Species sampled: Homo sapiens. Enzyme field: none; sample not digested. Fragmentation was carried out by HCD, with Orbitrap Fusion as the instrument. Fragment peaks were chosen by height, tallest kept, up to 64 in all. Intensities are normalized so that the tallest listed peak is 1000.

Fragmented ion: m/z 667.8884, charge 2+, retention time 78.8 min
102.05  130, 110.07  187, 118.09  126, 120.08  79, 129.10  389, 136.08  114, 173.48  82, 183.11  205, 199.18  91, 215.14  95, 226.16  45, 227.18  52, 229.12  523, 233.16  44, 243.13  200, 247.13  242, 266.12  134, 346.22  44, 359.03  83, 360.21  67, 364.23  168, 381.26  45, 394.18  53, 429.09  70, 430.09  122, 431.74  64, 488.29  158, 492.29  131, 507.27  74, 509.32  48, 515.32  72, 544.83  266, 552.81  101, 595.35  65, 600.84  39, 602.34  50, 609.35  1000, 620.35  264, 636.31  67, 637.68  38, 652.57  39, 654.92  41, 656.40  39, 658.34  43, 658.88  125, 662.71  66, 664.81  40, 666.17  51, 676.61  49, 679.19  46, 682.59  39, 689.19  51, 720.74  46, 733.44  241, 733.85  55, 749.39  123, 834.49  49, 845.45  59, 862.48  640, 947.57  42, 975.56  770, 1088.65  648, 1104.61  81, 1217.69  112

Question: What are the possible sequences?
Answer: LIHQQIELLEV (prob. 99%)

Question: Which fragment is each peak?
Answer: 609.35 = b10++, 975.56 = b8+, 1088.65 = b9+, 862.48 = b7+, 229.12 = y2-H2O+, 544.83 = b9++, 620.35 = b5+, 247.13 = y2+, 733.44 = b6+, 243.13 = int. IE, 110.07 = imm. H, 364.23 = b3+, 488.29 = b8++, 266.12 = int. HQ, 492.29 = b4+, 102.05 = imm. E, 118.09 = y1+, 658.88 = parent-H2O++, 1217.69 = b10+, 215.14 = int. IE-CO, 199.18 = a2+, 507.27 = int. IHQQ, 360.21 = y3+, 431.74 = b7++, 845.45 = b7-NH3+, 394.18 = int. HQQ, 227.18 = b2+, 602.34 = y5+, 834.49 = a7+, 346.22 = b3-H2O+, 947.57 = a8+, 600.84 = b10-NH3++

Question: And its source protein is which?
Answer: Phospholipid scramblase 2 (PLSCR2, Q9NRY7), residues 97 to 107 (shared; other genes: 1).

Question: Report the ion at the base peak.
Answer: The ion b10++ accounts for m/z 609.35: the first 10 residues (LIHQQIELLE), charge 2+.

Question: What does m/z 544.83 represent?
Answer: The signal at m/z 544.83 is annotated b9++: the first 9 residues (LIHQQIELL), charge 2+.

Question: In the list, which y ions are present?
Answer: y1, y2, y3 and y5.